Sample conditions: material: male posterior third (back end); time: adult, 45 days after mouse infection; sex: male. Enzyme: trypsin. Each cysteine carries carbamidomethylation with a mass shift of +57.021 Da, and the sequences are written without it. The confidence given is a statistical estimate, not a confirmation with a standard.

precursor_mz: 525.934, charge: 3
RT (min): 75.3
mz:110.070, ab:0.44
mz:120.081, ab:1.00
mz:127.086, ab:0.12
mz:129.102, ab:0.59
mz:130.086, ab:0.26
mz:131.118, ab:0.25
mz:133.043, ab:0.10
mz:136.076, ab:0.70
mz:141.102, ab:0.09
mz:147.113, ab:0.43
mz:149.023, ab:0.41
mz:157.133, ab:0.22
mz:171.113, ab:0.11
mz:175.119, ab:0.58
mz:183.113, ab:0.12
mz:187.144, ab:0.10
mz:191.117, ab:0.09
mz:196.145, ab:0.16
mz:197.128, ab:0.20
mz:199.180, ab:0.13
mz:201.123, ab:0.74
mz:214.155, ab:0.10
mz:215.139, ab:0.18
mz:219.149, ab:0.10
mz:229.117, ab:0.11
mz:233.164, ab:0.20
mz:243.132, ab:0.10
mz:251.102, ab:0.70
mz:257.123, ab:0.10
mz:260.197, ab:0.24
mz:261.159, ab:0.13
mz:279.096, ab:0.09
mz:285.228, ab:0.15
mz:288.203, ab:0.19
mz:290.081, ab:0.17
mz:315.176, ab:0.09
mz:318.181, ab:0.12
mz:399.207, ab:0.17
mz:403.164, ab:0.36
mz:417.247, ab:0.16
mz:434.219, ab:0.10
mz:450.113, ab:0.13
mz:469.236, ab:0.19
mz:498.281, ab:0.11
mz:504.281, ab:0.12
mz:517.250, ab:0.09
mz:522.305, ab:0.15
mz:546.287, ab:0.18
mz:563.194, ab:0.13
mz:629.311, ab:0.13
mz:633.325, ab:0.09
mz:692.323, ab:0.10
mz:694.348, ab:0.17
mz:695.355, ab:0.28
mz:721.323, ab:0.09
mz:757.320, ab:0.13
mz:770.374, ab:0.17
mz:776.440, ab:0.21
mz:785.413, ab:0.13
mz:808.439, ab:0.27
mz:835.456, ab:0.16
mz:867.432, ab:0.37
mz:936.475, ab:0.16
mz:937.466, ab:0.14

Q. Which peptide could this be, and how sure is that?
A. DYGLFLPHEDNKK, confident

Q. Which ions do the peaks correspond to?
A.
imm. F	120.081
imm. Y	136.076
a2	251.102
y1-H2O	129.102
imm. H	110.070
y1	147.113
y7	867.432
y1-NH3	130.086
y6	770.374
y4	504.281
GLF internal	318.181
y7^2	434.219
b2	279.096
PHEDNK internal	721.323
y5	633.325

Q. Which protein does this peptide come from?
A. Putative talin (G4V654), residues 62 to 74; number of other genes with the same peptide: 2.